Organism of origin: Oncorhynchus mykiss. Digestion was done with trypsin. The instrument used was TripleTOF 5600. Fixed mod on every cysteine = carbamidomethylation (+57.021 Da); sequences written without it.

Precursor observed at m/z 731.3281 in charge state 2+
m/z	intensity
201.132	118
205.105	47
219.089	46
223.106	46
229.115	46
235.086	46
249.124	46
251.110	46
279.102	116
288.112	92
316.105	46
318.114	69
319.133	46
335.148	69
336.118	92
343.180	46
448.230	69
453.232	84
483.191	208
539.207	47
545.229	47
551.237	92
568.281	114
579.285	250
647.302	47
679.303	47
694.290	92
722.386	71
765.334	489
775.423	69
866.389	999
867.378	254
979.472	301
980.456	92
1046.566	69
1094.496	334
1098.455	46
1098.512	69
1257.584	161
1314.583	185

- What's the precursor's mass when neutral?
  The neutral mass is 1460.642 Da, from (m/z − 1.00728) × 2.

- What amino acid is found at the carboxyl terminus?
  Arginine, symbol R.

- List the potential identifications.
  FGYDITADMLCR
How sure: 0.99

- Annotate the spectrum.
  internal-ADM 318.114; y_2 335.148; internal-GYD 336.118; y_3 448.230; b_4 483.191; y_4 579.285; b_6-H2O 679.303; y_5 694.290; y_6 765.334; y_7 866.389; y_8 979.472; y_9 1094.496; y_10 1257.584; y_11 1314.583

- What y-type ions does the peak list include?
  y2, y3, y4, y5, y6, y7, y8, y9, y10 and y11.